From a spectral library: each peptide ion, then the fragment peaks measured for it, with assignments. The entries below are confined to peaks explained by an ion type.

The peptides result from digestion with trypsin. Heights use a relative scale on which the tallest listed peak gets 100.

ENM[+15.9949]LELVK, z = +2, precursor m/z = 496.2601
72.082 / 26% imm(V)
84.045 / 30% imm(E-18)
84.082 / 38% imm(K-17)
86.097 / 10% imm(L/I)
102.056 / 15% a1
129.102 / 36% y1-18
130.087 / 76% y1-17
147.113 / 100% y1
215.139 / 3% internal LE-28
226.083 / 20% b2-18
227.067 / 4% b2-17
228.171 / 2% y2-18
243.134 / 15% internal LE
244.094 / 8% b2
246.181 / 45% y2
342.718 / 9% y6-64^2+
356.219 / 10% internal LEL
359.266 / 42% y3
373.118 / 77% b3-18
374.717 / 3% y6^2+
390.172 / 7% internal M[+15.9949]LE
391.129 / 2% b3
470.299 / 10% y4-18
486.201 / 8% b4-18
488.308 / 45% y4
601.392 / 32% y5
615.245 / 11% b5-18
684.429 / 7% y6-64
748.434 / 7% y6
ID confidence: near certain

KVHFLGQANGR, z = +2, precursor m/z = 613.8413
110.071 / 83% imm(H)
175.119 / 5% y1
237.135 / 3% internal VH
257.139 / 10% internal HF-28
285.135 / 23% internal HF
365.230 / 7% b3
512.300 / 3% b4
549.787 / 4% y10^2+
602.302 / 43% y6
715.383 / 52% y7
862.448 / 67% y8
999.513 / 100% y9
ID confidence: near certain